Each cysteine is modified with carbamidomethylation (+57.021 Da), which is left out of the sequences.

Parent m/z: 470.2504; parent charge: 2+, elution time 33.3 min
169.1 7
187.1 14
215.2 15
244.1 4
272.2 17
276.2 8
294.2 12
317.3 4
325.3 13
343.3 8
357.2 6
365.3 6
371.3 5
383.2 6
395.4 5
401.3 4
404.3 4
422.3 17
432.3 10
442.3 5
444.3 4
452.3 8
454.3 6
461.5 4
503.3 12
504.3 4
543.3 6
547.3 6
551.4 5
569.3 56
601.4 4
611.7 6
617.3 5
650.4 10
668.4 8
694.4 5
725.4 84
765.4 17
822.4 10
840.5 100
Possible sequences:
* VDGVFGAFK (prob. 99%)
Chemical formula: C45H66N10O12
Calculated mass: 938.4862 Da
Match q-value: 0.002
Precursor neutral mass: 938.486 Da
Matched peaks:
840.5: y8
725.4: y7
569.3: y5
422.3: y4
272.2: b3
765.4: a8
215.2: b2
187.1: a2
294.2: y2
822.4: y8-H2O
650.4: y6-H2O
343.3: a4
668.4: y6
365.3: y3
371.3: b4
551.4: y5-H2O
404.3: y4-H2O
244.1: a3

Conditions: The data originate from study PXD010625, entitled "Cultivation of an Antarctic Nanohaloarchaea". Enzyme used for proteolysis: trypsin. Instrument: Orbitrap Fusion Lumos. Low-resolution MS/MS; allow 0.5 m/z on fragment masses.